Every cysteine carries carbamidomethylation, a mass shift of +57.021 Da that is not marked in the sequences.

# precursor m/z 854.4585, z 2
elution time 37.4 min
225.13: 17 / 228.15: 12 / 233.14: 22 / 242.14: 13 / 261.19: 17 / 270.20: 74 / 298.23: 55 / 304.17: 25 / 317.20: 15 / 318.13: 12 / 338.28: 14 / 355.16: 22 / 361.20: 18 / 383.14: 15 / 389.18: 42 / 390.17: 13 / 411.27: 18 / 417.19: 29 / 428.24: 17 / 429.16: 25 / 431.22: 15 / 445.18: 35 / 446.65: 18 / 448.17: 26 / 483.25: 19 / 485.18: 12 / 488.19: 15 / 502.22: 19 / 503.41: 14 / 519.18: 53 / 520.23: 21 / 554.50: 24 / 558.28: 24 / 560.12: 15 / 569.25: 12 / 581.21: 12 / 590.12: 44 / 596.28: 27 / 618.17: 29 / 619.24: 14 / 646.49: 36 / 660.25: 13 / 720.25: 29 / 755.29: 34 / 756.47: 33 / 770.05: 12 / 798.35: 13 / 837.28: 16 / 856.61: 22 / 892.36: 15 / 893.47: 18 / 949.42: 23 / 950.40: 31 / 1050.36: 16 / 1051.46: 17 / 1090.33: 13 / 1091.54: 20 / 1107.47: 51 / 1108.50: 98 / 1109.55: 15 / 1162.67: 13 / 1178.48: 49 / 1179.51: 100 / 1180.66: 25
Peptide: LGVFLAGTGHHVASWR
Estimated confidence: 0.99
PTMs: none; Intensity explained: 39%; Bond coverage: 12 of 15; Organism: Bacillus subtilis; Order not shown by the fragments: L1-V3, W15-R16
Peak labels:
361.20 y2
448.17 y3
519.18 y4
618.17 y5
755.29 y6
892.36 y7
949.42 y8
1050.36 y9
1107.47 y10
554.50 y10++
1178.48 y11
590.12 y11++
646.49 y12++
270.20 b3
417.19 b4
798.35 b9-H2O
242.14 a3
389.18 a4
502.22 a5 or y4-NH3
520.23 y4 isotope
619.24 y5 isotope

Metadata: Origin (species): Bacillus subtilis subsp. subtilis NCIB 3610 = ATCC 6051 = DSM 10. Experimental condition: strain: NCIB 3610; material: pellicle biofilm cells; time: 28 h. Digest: trypsin. Note that fragmentation was by HCD. Fragment m/z values are accurate only to about 0.5.